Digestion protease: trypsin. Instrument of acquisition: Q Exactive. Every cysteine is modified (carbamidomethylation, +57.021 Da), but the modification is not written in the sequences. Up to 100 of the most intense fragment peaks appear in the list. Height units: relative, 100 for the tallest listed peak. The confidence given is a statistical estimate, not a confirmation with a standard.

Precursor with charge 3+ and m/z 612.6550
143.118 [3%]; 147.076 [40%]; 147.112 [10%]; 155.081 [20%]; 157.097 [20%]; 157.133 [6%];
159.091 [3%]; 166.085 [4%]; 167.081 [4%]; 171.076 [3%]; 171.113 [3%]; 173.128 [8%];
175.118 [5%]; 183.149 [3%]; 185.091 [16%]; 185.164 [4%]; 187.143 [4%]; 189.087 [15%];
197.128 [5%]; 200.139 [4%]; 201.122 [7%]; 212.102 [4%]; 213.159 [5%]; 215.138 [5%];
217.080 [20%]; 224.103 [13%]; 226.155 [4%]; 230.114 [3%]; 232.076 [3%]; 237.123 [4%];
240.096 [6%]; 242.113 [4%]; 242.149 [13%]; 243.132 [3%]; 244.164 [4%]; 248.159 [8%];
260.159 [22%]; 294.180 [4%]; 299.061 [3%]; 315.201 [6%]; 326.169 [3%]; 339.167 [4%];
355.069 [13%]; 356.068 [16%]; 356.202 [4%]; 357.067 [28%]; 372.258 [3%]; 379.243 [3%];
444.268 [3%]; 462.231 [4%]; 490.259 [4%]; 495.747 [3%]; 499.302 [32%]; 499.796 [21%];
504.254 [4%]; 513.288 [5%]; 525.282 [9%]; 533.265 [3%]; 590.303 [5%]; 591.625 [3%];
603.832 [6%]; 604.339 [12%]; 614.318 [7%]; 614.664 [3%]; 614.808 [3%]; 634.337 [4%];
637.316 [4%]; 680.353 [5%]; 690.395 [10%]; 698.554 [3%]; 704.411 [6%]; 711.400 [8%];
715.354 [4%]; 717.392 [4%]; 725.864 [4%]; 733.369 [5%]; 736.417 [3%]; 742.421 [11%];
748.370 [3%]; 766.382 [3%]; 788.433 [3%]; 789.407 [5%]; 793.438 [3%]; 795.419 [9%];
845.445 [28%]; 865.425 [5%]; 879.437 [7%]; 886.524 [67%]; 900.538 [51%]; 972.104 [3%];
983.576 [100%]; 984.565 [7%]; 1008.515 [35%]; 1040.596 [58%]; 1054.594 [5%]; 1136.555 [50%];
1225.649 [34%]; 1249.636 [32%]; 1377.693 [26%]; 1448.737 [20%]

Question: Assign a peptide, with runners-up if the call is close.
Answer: KLHEEEIQELQAQIQ (prob. 0.99)

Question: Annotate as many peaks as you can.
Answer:
* 147.076 = y(1)
* 260.159 = y(2)
* 379.243 = b(3)
* 504.254 = b(8)^2
* 1136.555 = b(9)
* 1249.636 = b(10)
* 1377.693 = b(11)
* 1448.737 = b(12)
* 845.445 = b(14)^2
* 242.149 = y(2)-18
* 243.132 = y(2)-17
* 748.370 = b(6)-18
* 495.747 = b(8)-17^2
* 680.353 = b(11)-18^2